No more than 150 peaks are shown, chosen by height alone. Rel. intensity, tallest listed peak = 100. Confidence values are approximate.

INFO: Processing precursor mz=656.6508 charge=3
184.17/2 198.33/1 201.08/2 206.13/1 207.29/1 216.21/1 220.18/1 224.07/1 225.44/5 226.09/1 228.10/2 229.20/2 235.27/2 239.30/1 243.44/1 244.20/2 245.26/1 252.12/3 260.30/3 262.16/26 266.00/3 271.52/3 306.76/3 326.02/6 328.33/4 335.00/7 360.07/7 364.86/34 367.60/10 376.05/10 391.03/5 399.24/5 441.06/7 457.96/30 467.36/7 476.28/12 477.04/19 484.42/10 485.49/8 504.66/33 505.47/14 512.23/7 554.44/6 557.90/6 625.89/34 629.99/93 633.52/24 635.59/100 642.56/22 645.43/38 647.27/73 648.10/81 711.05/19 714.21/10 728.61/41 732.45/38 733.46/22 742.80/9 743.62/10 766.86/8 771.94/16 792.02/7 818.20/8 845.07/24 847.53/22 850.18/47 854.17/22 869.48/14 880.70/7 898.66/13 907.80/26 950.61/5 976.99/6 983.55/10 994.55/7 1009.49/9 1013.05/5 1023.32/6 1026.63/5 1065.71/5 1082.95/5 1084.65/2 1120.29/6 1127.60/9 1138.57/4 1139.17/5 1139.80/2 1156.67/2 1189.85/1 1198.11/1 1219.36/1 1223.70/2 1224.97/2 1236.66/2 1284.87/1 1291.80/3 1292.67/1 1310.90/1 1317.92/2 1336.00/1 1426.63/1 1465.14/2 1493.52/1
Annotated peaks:
244.20,y2-H2O+
262.16,y2+
467.36,b4-NH3+
484.42,b4+
504.66,y4+
505.47,y4+ M+1
633.52,y5+
732.45,y6+
733.46,y6+ M+1
742.80,y12++
845.07,b14-H2O++
847.53,b7+
850.18,y14++
854.17,b14++
898.66,y15-H2O++
907.80,y15++
994.55,b8+
1236.66,b10+
Likeliest peptide: [Delta:H(2)C(2)]-KDVDEAYM[Oxidation]NKVELESR
Certainty: 0.85
Lower-ranked matches: another sequence or form 0.15
Bonds covered: 9 of 15; Species: Homo sapiens

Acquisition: Sampled organism(s): Homo sapiens. The study asks how the paralogous pseudokinases NRBP1 and NRBP2 regulate LINE1 retrotransposition. Endogenous NRBP1/2 was immunoprecipitated from MCF-7 cells with an antibody recognising both proteins and compared with a normal rabbit IgG control, in three replicates, to define the interactome. The digesting enzyme was trypsin. MS2 resolution: low (0.5 m/z tolerance).